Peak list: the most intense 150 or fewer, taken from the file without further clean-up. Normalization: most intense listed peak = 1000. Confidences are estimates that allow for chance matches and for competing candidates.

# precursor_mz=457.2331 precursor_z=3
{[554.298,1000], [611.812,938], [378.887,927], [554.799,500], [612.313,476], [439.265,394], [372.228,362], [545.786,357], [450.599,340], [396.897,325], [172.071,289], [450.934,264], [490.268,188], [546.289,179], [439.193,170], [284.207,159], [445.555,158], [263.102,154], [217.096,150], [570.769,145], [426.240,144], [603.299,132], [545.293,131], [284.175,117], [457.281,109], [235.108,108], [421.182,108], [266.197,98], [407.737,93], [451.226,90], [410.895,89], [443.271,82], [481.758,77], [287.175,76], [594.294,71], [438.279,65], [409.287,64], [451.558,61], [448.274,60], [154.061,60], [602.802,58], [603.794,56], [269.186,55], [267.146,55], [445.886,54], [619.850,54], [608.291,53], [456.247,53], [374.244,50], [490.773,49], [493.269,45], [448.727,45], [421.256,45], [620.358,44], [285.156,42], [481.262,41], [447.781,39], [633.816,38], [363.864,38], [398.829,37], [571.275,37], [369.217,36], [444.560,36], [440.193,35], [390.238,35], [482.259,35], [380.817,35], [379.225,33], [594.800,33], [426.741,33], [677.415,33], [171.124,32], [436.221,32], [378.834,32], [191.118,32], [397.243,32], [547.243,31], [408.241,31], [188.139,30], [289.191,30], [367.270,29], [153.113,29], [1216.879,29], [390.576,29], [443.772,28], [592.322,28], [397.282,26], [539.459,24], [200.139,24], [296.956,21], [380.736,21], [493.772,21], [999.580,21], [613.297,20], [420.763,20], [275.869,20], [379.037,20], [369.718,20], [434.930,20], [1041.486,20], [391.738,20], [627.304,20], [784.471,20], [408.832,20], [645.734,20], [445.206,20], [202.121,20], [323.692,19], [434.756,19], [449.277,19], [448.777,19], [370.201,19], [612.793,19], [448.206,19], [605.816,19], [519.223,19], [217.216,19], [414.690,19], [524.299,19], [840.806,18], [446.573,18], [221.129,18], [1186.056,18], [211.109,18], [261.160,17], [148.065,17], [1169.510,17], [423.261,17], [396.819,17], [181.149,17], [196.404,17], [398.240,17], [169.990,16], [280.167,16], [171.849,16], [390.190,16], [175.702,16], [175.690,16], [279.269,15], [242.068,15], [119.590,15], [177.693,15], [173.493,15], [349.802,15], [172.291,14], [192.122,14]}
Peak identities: 423.26 y3+, 369.22 y6++, 426.24 y7++, 490.27 y8++, 554.30 y9++, 611.81 y10++, 263.10 b2+, 519.22 b4+, 481.26 y8-H2O++, 481.76 y8-NH3++, 545.29 y9-H2O++, 545.79 y9-NH3++, 602.80 y10-H2O++, 414.69 b7-H2O++, 547.24 b9-NH3++, 235.11 a2+, 451.23 precursor-H2O+++, 369.72 y6++ isotope, 426.74 y7++ isotope, 451.56 precursor-H2O+++ isotope, 482.26 y8-NH3++ isotope, 490.77 y8++ isotope, 546.29 y9-NH3++ isotope, 554.80 y9++ isotope, 612.31 y10++ isotope
Call: FDQQNGRTYLK (99%)
Modified residues: none
Elemental formula: C60H92N18O19
Calculated monoisotopic mass: 1368.6786 Da
Precursor mass error: -0.8 ppm
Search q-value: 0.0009
Source protein: Histone H1.10 (H1-10, Q92522)
Neutral mass: 1368.677 Da

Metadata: Species sampled: Homo sapiens. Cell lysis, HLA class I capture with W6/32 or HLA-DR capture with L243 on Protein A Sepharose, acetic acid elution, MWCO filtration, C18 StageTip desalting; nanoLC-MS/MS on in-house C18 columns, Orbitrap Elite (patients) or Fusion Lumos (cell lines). No enzymatic digestion preceded the measurement of these peptides. Precursors were fragmented using CID.